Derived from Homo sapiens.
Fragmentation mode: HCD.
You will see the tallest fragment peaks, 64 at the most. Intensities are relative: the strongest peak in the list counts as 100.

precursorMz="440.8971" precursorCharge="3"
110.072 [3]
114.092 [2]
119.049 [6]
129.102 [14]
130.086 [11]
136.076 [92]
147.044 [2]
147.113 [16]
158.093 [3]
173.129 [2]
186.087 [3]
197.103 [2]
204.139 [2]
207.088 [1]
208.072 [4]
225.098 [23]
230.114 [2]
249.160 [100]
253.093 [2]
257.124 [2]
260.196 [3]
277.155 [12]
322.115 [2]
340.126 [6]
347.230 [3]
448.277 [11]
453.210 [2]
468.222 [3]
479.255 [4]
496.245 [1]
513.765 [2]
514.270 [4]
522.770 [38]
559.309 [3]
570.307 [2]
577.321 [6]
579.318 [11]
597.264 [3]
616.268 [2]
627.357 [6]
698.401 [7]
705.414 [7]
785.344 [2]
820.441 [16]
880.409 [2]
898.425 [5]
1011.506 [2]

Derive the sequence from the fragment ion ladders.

The precursor m/z of 440.8971 at charge 3+ translates to a neutral mass of 1319.669 Da.

Reading the y ions from the C-terminus, with water plus a proton (19.018) as the start:
y1 147.113: +128.095 = K
y2 260.196: +113.083 = L/I
y3 347.230: +87.034 = S
y4 448.277: +101.047 = T
y5 577.321: +129.044 = E
y6 705.414: +128.093 = K
y7 820.441: +115.027 = D
What remains between the final y ion and the whole peptide (MH+)? 500.24 = a gap, left open

b series (read from the N-terminus; start 1.007, a proton):
b2 277.155: +276.148 = maybe L/I + Y; order not shown
b? 616.268: +339.113 = a gap, left open

Between the cleavages of b 277.155 and y 820.441, by the precursor mass: 224.09 = maybe H + S; order not shown

So far the sequence reads [276.148][224.09]DKETSLK, with masses in place of the unread parts. Any L could be I.

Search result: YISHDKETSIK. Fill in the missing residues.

276.148 = YI (calculated 276.147)
224.09 = SH (calculated 224.091)
The whole peptide comes to 1319.672 Da, against 1319.669 measured.

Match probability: 0.99
Peak identities: a2 at 249.160 | imm Y at 136.076 | y9(2+) at 522.770 | internal-SH at 225.098 | y7 at 820.441 | y1 at 147.113 | y1-H2O at 129.102 | b2 at 277.155 | y10(2+) at 579.318 | y1-NH3 at 130.086 | y4 at 448.277 | y6 at 705.414 | y5 at 577.321 | internal-SHD at 340.126 | y8(2+) at 479.255 | internal-SHDK at 468.222 | y3 at 347.230 | y5-H2O at 559.309 | y2 at 260.196 | imm H at 110.072 | y10-H2O(2+) at 570.307 | internal-SH-CO at 197.103 | internal-ISHD at 453.210 | internal-HD at 253.093 | internal-SHD-H2O at 322.115 | b5 at 616.268 | y9-H2O(2+) at 513.765 | internal-SH-H2O at 207.088